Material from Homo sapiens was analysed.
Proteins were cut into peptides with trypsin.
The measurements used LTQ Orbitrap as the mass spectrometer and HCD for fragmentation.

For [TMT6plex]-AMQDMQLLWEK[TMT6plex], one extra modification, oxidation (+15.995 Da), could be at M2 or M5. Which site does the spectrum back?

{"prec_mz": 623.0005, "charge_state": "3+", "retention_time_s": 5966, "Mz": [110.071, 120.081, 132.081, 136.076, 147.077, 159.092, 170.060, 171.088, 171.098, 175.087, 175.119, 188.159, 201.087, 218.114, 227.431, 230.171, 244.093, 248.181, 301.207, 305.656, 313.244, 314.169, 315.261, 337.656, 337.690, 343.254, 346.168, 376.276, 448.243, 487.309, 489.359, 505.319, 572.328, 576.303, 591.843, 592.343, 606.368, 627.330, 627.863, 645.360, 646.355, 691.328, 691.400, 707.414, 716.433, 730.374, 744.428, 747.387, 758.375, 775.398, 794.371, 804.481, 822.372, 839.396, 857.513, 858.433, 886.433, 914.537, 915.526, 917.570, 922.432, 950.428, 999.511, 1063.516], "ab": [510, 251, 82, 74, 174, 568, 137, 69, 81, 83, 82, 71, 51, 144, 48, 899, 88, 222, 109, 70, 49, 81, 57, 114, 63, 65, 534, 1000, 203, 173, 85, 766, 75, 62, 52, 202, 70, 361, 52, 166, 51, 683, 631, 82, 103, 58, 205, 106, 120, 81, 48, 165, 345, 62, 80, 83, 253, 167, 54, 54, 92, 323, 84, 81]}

Take b2 at 448.243, b3 at 576.303 and b4 at 691.328: this evidence fits M2 and not M5. It is on M2, making the peptide [TMT6plex]-AM[Oxidation]QDMQLLWEK[TMT6plex].

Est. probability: 99%
Peak annotations:
Imm-W: 159.092
intact tag: 230.171
int QD: 244.093
b1: 301.207
y3-NH3++: 337.690
y1: 376.276
b2: 448.243
y2-H2O: 487.309
y2: 505.319
b3: 576.303
b4-CH4SO: 627.330
y8++: 646.355
b4: 691.328
y3: 691.400
b5-CH4SO: 758.375
a5: 794.371
y4: 804.481
b5: 822.372
b6-CH4SO: 886.433
y5: 917.570
a6: 922.432
b6: 950.428
b7-CH4SO: 999.511
b7: 1063.516